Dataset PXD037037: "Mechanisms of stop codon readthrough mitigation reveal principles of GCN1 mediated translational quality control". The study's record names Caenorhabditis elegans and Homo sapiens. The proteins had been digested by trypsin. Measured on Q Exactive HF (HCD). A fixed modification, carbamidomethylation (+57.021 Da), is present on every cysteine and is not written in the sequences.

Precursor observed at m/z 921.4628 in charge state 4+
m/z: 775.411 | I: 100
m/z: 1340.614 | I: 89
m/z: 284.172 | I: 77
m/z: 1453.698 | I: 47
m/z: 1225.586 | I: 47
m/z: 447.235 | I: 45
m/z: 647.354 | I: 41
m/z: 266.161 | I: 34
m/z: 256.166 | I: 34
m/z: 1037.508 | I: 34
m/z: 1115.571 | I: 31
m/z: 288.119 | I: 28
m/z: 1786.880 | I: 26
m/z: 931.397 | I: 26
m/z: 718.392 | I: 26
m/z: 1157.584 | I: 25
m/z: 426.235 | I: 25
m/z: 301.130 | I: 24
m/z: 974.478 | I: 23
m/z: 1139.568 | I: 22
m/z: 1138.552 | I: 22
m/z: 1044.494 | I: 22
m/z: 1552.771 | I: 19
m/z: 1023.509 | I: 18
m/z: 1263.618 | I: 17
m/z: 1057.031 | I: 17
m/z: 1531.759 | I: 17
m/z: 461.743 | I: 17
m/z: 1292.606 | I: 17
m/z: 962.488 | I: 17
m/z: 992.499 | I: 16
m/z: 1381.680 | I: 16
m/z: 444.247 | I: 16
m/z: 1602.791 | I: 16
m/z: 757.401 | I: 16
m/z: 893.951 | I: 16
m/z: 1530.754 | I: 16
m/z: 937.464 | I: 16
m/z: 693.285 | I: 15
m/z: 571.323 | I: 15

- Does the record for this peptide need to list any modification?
  Yes. Modification list: deamidation on N23.

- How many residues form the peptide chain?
  Residue count: 34.

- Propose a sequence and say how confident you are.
  LAATSLAFGHSTPQYTLHSFVIN(deam)STDFGASLYHK, secure, 99%

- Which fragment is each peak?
  m/z 256.166: b3
m/z 266.161: y2-H2O
m/z 284.172: y2
m/z 301.130: internal-YH
m/z 426.235: b5-H2O
m/z 444.247: b5
m/z 447.235: y3
m/z 461.743: y8²⁺
m/z 647.354: y5
m/z 718.392: y6
m/z 757.401: y7-H2O
m/z 775.411: y7
m/z 992.499: b19²⁺
m/z 1037.508: y9
m/z 1057.031: b20-H2O²⁺
m/z 1115.571: b21²⁺
m/z 1138.552: y10
m/z 1157.584: b12
m/z 1225.586: y11
m/z 1263.618: y22²⁺
m/z 1340.614: y12
m/z 1453.698: y13
m/z 1552.771: y14
m/z 1786.880: y16